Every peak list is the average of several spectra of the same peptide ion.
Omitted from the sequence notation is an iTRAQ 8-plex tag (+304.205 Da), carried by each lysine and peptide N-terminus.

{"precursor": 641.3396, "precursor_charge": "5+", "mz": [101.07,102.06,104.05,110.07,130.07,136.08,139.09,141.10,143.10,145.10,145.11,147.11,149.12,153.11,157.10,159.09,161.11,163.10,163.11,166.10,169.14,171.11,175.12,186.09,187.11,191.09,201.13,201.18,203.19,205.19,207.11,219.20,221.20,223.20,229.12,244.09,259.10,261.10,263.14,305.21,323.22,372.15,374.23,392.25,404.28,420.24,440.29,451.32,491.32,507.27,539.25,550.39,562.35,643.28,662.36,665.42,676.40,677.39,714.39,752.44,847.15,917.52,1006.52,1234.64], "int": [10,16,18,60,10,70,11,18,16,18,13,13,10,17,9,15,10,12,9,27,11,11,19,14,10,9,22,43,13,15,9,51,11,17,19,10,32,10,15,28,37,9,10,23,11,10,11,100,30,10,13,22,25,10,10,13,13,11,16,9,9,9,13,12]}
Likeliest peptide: SVANSQDIDLVVDANAVAYNSSDVK
Estimated confidence: probable, 90%
Also possible: n/a
PTMs: only the fixed ones
Backbone bonds with an ion: 11 of 24
Source protein: Chaperone protein Skp (skp, P0AEU7)
Location: 126-150
Assignments:
101.07	imm. Q
136.08	imm. Y
305.21	cleaved tag
372.15	internal DANA
392.25	b1+
420.24	y5++
451.32	y1+
491.32	b2+
550.39	y2+
562.35	b3+
665.42	y3+
676.40	b4+
752.44	y4+
1006.52	b7+
1234.64	b9+

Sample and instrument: In terms of species, the sample is from Escherichia coli. Note that fragmentation was by HCD.